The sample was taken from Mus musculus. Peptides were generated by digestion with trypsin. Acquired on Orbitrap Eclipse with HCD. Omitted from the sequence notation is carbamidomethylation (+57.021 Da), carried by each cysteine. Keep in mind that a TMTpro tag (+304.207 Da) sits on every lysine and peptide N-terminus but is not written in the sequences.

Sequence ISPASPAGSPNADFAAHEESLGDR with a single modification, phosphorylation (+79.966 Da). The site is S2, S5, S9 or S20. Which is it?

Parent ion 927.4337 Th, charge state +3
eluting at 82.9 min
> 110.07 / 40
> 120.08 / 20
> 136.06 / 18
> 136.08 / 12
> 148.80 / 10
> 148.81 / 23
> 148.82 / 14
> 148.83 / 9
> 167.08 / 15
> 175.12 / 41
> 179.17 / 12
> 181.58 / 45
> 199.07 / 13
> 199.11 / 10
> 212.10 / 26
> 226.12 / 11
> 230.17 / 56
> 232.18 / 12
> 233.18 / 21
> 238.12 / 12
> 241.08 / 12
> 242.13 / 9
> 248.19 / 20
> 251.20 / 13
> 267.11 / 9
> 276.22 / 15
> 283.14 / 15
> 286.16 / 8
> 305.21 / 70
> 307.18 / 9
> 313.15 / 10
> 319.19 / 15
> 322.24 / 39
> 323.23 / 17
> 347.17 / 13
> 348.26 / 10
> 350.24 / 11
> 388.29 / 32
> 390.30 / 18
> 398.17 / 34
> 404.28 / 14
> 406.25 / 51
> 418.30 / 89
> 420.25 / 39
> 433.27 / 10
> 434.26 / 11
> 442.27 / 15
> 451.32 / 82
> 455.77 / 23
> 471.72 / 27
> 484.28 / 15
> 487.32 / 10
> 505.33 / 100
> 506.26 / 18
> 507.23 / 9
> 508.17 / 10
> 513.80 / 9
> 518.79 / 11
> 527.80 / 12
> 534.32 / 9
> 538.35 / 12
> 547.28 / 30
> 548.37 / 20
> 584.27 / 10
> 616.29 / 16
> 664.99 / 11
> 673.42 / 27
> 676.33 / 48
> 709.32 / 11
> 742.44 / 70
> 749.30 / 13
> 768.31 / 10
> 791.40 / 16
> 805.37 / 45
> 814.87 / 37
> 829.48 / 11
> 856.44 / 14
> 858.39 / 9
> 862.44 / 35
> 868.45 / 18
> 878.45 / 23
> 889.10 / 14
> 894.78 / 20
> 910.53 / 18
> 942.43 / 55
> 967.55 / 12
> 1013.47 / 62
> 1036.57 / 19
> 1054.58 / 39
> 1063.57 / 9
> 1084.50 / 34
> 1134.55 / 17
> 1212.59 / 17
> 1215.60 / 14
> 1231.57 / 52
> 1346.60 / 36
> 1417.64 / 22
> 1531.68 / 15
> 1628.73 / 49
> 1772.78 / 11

Localized to S5: ISPAS(+79.97)PAGSPNADFAAHEESLGDR. The ion evidence from b2 at 505.33 and b4 at 673.42 matches a modified S5 and not a modification on S2. The site that agrees with y16²⁺ at 858.39 and y17 at 1772.78 is S5 and not S9. ion(s): y8 at 942.43, y9 at 1013.47 and y11 at 1231.57 | fits: S5 | does not fit: S20.

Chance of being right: 0.99
Explained peaks: Imm-H 110.07 | Imm-F 120.08 | y1 175.12 | internal-PN 212.10 | internal-PAG 226.12 | internal-HE 267.11 | internal-PNA 283.14 | cleaved tag 305.21 | internal-PAGS 313.15 | y3 347.17 | a1 390.30 | internal-PNAD 398.17 | b1 418.30 | y8²⁺ 471.72 | b2-H2O 487.32 | b2 505.33 | y9²⁺ 507.23 | y5 547.28 | y11²⁺ 616.29 | b4 673.42 | y6 676.33 | y13²⁺ 709.32 | b5-H3PO4 742.44 | y7 805.37 | y15²⁺ 814.87 | y16²⁺ 858.39 | precursor-H3PO4³⁺ 894.78 | b7-H3PO4 910.53 | y8 942.43 | b8-H3PO4 967.55 | y9 1013.47 | b9-H3PO4 1054.58 | y10 1084.50 | b9-H2O 1134.55 | y11 1231.57 | y12 1346.60 | y13 1417.64 | y14 1531.68 | y15 1628.73 | y17 1772.78